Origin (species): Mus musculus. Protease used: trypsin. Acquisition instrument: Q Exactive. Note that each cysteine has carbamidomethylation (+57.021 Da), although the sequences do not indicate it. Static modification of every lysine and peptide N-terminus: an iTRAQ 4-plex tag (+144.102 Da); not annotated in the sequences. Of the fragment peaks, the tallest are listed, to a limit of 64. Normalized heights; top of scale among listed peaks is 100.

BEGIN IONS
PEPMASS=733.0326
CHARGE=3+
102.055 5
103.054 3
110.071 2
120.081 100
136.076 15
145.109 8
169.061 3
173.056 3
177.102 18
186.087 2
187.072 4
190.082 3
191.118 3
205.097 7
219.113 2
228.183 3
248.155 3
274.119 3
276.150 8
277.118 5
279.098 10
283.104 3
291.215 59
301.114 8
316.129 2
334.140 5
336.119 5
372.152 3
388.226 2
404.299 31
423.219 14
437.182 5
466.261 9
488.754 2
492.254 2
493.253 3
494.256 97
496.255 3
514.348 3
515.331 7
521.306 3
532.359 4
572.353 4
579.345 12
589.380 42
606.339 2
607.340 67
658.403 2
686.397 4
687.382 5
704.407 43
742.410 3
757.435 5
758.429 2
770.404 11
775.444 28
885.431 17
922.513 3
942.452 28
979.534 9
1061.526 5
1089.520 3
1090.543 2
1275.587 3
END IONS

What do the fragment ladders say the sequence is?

Precursor m/z = 733.0326, charge = 3+, neutral mass = 2196.076 Da.

y ions read from the C-terminal end; the starting point is water plus a proton (19.018):
y1 291.215: +272.197 = K(+144.10)
y2 404.299: +113.084 = L/I
y3 532.359: +128.060 = Q
y4 589.380: +57.021 = G
y5 704.407: +115.027 = tentatively D
y6 775.444: +71.037 = A
y7 922.513: +147.069 = F
y8 979.534: +57.021 = G
From the last y ion up to MH+: 1217.55 = a stretch of undetermined residues

b ladder, starting at 1.007 for a proton, read from the N-terminus:
b1 276.150: +275.143 = M with the terminal +144.10
b2 423.219: +147.069 = F
b3 494.256: +71.037 = A
b4 607.340: +113.084 = L/I
b5 770.404: +163.064 = Y
b6 885.431: +115.027 = D
b7 942.452: +57.021 = G
b8 1089.520: +147.068 = F
b ion 1275.587: +186.067 = possibly W, or A + D, or E + G

Across the two ladders, b 1089.520 to the complement of y 979.534: 129.04 = E

Partial sequence: MFALYDGFEGFA{115.027}GQLK. Mass does not tell L from I, so L stands for either.

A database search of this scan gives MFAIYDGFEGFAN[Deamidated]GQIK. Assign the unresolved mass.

Gap 115.027 -> N[Deamidated] (115.027)
Peptide mass: 2196.081 Da (calculated).

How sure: almost certain
Fragment annotation:
102.055,imm. E
120.081,imm. F
136.076,imm. Y
145.109,cleaved tag
169.061,internal EG-H2O
173.056,internal DG
177.102,internal GF-CO
186.087,internal GQ
187.072,internal EG
191.118,internal FA-CO
205.097,internal GF
219.113,internal FA
248.155,a1+
276.150,b1+
277.118,internal FE
279.098,internal YD
291.215,y1+
301.114,internal N[Deamidated]GQ
316.129,internal GFE-H2O
334.140,internal GFE
336.119,internal YDG
372.152,internal AN[Deamidated]GQ
388.226,y6++
404.299,y2+
423.219,b2+
466.261,a3+
494.256,b3+
514.348,y3-H2O+
515.331,y3-NH3+
532.359,y3+
572.353,y4-NH3+
579.345,a4+
589.380,y4+
607.340,b4+
687.382,y5-NH3+
704.407,y5+
742.410,a5+
770.404,b5+
775.444,y6+
885.431,b6+
922.513,y7+
942.452,b7+
979.534,y8+
1061.526,a8+
1089.520,b8+
1275.587,b10+